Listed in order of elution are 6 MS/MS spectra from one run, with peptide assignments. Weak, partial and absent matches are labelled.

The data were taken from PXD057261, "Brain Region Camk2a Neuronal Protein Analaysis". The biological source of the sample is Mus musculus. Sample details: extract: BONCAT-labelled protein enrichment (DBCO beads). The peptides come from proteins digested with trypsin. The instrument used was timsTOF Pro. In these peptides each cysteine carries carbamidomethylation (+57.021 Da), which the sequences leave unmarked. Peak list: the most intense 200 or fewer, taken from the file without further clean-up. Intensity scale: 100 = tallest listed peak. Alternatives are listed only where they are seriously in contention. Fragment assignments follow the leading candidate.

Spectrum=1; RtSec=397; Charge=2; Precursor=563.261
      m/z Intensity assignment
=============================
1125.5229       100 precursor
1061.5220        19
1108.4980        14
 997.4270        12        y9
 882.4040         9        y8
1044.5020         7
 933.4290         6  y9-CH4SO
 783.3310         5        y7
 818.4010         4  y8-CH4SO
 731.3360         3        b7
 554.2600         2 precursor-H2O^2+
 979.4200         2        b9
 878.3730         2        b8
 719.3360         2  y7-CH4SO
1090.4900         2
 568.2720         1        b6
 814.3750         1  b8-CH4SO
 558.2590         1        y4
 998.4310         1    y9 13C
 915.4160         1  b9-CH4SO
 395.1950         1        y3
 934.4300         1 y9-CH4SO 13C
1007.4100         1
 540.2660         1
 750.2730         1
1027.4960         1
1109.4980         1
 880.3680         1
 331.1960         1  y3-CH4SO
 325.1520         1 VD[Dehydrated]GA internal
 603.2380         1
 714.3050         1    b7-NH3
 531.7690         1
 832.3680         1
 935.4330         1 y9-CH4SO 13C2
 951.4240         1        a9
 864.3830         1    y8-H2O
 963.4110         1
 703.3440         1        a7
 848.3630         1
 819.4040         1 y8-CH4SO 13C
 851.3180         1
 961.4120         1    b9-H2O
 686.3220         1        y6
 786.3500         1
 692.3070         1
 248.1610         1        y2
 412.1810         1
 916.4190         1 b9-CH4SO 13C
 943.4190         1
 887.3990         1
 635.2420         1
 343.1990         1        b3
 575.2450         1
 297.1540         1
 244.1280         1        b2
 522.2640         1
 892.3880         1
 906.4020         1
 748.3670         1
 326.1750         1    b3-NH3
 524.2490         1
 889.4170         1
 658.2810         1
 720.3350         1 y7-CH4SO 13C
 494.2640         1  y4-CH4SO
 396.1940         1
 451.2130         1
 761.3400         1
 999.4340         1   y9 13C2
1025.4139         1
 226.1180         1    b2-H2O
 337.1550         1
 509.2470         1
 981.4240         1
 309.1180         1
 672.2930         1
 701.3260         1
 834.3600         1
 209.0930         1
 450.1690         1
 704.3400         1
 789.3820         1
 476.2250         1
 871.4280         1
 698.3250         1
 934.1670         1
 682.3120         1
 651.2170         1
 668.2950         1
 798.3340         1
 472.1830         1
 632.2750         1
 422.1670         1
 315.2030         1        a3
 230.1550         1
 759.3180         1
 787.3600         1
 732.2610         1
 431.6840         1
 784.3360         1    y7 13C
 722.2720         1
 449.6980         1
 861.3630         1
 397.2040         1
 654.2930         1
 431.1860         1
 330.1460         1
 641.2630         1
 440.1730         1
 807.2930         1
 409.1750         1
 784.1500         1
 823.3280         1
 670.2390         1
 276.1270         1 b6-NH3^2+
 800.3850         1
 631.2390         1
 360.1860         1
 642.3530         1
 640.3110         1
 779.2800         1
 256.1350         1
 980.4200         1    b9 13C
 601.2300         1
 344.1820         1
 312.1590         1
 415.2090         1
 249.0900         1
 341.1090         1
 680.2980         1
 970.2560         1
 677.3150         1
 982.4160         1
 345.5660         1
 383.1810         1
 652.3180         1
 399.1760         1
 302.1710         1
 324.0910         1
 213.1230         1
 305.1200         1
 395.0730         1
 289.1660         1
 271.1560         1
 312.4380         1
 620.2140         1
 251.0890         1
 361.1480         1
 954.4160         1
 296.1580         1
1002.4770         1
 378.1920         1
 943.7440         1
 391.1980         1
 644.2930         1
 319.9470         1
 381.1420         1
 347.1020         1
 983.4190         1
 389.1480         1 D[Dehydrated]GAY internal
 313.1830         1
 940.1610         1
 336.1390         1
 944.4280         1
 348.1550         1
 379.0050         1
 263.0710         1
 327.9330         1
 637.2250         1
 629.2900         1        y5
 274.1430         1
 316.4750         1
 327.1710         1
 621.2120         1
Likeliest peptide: KDVD[Dehydrated]GAYM[Oxidation]TK
Reliability: very likely, 85%
Intensity explained: 71% | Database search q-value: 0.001 | Protein: Keratin, type II cytoskeletal 1 (KRT1, P04264) | Observed mass: 1124.507 Da

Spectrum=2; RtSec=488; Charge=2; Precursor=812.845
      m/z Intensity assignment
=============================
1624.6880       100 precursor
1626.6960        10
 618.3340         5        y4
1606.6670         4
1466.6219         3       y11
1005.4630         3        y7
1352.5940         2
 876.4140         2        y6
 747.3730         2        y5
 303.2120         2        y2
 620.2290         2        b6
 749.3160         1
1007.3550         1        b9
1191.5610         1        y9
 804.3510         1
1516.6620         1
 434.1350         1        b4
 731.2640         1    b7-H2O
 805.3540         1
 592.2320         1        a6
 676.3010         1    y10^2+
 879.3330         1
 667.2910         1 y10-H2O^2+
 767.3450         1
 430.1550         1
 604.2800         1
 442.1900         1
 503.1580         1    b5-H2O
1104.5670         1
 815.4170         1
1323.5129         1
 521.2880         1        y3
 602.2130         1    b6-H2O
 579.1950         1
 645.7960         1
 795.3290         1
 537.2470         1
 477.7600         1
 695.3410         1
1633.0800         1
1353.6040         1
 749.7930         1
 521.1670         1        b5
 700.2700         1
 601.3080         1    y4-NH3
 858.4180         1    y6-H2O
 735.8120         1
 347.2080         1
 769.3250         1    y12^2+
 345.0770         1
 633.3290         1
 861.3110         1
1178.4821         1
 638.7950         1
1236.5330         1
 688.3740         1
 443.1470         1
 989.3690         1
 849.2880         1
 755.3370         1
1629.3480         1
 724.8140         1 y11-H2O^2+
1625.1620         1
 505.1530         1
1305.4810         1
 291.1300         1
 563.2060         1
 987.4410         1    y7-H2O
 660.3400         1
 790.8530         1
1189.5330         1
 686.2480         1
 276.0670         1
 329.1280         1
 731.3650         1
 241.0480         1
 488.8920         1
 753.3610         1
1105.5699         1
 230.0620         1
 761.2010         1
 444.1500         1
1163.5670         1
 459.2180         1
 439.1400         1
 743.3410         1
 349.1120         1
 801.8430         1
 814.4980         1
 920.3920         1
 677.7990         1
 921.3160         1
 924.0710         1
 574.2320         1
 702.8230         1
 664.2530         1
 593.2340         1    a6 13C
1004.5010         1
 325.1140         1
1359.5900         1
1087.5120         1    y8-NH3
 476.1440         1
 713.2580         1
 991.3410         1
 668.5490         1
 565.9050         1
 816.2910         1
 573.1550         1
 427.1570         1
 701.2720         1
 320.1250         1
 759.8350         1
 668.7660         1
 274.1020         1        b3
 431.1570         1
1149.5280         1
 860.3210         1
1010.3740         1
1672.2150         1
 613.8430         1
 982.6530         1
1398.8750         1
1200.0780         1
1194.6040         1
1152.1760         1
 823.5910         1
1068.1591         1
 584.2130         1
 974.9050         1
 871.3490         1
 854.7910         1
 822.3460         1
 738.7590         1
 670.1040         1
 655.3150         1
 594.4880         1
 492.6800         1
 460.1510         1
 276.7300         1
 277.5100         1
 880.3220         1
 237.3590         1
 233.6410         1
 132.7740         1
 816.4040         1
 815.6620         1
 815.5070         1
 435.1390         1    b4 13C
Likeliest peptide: SADCSVEEEPW[Dioxidation]KR
Reliability: very likely, 85%
Intensity explained: 77% | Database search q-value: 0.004 | Protein: Excitatory amino acid transporter 2 (Slc1a2, P43006) | Observed mass: 1623.675 Da

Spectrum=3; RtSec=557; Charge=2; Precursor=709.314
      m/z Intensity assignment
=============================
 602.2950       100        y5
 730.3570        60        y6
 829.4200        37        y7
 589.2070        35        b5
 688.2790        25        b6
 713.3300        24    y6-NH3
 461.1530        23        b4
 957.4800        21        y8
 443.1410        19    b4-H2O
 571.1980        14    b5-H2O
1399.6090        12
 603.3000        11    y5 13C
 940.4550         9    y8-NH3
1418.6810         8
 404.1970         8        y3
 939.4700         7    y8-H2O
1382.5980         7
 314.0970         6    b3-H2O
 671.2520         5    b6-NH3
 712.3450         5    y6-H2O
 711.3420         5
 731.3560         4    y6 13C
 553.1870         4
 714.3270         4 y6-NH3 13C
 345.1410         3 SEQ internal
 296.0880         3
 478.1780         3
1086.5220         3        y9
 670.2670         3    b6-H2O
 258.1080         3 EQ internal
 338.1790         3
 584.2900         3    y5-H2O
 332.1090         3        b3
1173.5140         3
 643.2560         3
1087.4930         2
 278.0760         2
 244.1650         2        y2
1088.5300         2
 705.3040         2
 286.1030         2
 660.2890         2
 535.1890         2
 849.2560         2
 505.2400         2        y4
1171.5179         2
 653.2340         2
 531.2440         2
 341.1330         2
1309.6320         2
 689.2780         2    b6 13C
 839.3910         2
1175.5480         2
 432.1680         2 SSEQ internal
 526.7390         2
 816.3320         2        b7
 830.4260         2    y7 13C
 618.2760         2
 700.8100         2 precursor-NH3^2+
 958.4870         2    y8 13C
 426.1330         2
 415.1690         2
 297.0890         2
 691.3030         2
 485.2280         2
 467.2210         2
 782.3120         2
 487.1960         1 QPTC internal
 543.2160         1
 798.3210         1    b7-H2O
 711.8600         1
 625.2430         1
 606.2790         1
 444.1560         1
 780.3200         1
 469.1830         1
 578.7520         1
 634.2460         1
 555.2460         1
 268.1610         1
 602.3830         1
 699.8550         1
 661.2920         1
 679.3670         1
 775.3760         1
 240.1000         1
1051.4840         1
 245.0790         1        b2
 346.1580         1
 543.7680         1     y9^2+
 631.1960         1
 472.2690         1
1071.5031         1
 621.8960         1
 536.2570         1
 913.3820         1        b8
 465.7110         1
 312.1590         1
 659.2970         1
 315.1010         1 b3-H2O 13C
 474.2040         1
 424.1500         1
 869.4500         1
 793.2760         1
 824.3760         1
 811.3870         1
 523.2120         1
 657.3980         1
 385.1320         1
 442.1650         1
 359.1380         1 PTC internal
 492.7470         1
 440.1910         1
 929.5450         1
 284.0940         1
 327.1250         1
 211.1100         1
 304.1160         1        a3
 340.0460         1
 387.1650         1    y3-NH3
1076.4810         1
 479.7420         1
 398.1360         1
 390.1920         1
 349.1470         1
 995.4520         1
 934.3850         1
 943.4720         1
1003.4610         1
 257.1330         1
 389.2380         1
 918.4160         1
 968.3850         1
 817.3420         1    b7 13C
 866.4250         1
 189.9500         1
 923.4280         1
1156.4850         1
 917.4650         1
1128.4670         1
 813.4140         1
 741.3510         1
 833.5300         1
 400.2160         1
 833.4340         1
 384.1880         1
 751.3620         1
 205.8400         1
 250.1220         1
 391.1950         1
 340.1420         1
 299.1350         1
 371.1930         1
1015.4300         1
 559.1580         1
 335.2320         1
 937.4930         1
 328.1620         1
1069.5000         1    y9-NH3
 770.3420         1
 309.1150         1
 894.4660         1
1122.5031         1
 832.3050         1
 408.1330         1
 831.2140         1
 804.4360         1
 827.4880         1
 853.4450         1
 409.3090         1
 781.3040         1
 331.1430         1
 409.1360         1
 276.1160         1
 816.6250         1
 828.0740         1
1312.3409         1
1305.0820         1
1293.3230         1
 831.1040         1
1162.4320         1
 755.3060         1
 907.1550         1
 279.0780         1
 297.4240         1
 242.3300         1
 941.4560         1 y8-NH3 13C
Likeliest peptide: [Formyl]-ESSEQVQPTCPK
Reliability: likely, 80%
Observed mass: 1416.613 Da

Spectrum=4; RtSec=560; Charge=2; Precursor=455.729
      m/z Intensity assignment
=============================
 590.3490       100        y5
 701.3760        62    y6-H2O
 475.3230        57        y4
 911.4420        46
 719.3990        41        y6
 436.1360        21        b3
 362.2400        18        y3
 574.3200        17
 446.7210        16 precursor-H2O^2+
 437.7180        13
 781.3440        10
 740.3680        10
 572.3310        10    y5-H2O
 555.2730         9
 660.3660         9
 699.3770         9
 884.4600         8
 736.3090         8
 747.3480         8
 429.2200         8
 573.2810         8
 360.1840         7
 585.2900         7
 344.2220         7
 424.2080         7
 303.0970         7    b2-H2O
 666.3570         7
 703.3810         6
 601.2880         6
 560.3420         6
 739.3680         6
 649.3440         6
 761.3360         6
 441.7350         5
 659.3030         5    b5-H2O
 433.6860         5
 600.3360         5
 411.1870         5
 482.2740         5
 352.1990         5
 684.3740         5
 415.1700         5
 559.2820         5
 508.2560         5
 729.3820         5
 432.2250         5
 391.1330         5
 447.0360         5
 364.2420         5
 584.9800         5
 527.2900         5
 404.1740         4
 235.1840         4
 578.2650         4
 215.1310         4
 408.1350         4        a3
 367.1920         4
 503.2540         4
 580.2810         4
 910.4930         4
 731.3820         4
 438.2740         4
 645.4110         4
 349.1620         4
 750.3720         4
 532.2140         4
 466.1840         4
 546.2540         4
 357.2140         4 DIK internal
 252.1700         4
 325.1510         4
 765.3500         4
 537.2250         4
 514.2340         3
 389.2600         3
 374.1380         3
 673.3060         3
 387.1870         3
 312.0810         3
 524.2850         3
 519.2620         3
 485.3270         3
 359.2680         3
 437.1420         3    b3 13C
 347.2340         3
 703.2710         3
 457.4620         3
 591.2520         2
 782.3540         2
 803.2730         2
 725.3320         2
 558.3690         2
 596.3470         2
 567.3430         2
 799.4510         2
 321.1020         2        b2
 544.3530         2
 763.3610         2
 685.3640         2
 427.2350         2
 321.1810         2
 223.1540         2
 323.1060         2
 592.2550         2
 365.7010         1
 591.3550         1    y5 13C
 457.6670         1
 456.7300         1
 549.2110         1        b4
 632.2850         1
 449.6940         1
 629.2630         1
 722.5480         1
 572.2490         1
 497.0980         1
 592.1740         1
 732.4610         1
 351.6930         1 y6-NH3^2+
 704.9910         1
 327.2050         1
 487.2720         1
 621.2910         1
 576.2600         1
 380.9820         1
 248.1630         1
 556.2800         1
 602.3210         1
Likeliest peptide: [Formyl]-YEDIKSK
Reliability: likely, 80%
Observed mass: 909.443 Da

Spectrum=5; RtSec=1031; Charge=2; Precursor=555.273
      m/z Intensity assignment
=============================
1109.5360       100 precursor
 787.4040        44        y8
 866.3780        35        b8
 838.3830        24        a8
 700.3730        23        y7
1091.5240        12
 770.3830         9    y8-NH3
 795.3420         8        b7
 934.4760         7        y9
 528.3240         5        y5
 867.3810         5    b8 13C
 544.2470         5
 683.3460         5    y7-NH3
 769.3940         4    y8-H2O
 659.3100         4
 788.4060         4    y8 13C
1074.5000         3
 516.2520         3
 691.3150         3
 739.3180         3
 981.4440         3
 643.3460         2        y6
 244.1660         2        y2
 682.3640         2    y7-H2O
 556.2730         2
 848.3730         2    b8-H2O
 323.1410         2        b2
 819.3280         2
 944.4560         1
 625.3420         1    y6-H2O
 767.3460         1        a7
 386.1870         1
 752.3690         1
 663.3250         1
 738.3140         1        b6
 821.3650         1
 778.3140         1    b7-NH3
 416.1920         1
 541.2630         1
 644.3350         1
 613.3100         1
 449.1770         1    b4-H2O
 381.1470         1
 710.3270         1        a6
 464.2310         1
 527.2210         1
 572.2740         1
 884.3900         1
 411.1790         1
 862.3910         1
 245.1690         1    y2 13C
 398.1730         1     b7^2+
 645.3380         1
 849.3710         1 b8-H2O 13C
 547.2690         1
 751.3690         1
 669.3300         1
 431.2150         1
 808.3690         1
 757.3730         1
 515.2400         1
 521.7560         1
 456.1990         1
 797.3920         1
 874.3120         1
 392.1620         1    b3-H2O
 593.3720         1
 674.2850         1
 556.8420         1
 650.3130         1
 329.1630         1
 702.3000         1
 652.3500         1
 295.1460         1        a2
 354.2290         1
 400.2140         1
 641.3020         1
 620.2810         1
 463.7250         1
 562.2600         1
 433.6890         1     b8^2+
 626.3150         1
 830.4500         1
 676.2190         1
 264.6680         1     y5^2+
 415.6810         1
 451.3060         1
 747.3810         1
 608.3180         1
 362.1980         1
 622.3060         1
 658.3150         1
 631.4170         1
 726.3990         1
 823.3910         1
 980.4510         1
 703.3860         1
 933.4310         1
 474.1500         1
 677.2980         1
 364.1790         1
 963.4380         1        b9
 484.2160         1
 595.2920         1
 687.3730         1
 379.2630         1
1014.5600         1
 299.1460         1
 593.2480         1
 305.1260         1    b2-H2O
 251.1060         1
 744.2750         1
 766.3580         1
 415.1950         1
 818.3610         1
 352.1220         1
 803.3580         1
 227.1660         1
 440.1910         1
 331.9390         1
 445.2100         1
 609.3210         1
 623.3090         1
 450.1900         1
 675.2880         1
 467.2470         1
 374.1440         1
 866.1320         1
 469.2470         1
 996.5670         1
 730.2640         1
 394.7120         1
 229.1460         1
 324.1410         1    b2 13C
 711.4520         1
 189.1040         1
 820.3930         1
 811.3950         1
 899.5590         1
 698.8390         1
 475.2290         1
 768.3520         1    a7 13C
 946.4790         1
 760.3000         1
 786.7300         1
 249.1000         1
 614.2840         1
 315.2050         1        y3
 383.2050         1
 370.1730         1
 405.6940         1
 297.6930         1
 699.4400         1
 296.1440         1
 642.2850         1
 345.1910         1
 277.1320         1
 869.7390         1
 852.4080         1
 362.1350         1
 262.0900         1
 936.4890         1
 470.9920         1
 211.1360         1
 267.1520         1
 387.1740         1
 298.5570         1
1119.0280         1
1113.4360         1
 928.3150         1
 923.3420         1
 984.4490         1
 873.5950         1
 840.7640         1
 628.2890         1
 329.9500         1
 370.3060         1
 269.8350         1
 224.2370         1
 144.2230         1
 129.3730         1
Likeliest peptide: [Formyl]-FFSGDRGAPK
Reliability: likely, 80%
Observed mass: 1108.531 Da

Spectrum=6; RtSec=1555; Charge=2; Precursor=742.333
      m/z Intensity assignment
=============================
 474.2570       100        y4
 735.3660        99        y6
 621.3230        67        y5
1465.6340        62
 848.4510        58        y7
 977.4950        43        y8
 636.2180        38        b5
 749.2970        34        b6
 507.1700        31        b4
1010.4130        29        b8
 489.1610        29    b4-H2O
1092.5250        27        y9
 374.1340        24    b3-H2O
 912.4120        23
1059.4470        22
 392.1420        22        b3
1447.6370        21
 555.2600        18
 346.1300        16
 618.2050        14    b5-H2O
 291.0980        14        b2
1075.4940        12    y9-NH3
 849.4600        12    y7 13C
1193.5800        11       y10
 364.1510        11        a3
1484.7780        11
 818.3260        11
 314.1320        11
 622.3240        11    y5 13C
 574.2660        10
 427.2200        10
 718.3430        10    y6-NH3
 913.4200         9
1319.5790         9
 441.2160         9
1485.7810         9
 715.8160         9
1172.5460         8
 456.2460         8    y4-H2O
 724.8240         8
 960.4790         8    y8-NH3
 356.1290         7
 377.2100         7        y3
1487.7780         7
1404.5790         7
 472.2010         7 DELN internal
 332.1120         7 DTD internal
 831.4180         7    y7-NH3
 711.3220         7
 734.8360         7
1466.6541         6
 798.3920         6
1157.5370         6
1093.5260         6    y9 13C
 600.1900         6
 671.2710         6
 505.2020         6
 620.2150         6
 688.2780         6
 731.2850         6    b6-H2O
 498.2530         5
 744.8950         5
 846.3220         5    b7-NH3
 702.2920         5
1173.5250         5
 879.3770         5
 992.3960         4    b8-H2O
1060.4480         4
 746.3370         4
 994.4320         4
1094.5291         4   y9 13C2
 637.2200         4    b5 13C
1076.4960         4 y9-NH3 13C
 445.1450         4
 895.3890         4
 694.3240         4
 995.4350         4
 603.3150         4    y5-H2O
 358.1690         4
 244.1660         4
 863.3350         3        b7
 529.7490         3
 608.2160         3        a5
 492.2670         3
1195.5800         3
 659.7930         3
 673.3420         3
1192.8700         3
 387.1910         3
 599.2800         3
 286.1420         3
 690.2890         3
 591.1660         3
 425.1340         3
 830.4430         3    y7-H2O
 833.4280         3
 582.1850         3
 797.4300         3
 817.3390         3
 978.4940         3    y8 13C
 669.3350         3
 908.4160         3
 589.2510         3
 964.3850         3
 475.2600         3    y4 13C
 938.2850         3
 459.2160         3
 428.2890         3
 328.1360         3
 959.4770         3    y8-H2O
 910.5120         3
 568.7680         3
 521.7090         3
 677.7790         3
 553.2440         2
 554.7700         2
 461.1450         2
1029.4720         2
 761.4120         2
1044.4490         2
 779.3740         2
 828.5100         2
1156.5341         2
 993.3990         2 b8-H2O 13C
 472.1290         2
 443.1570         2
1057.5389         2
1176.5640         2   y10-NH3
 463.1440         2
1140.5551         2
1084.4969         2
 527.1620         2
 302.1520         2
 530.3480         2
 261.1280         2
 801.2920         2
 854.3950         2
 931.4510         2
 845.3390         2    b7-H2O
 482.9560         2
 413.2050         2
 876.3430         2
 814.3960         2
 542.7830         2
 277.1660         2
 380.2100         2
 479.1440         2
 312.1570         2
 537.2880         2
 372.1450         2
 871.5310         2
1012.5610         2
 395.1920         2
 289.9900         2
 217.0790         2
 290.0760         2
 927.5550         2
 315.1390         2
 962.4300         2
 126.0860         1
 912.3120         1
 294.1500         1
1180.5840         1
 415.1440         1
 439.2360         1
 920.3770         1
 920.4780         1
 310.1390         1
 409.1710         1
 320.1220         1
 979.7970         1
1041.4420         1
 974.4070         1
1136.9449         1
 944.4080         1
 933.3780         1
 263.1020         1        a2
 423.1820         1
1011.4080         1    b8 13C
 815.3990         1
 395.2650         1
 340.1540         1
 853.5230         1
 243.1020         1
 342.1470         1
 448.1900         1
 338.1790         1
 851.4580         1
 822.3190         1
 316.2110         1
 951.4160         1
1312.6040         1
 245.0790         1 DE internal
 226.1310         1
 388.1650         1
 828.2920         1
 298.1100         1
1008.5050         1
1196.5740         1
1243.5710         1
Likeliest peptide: [Formyl]-FDTDELNFPTEK
Reliability: very likely, 90%
Intensity explained: 56% | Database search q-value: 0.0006 | Protein: Sodium/potassium-transporting ATPase subunit alpha-2 (Atp1a2, Q6PIE5) | Observed mass: 1482.651 Da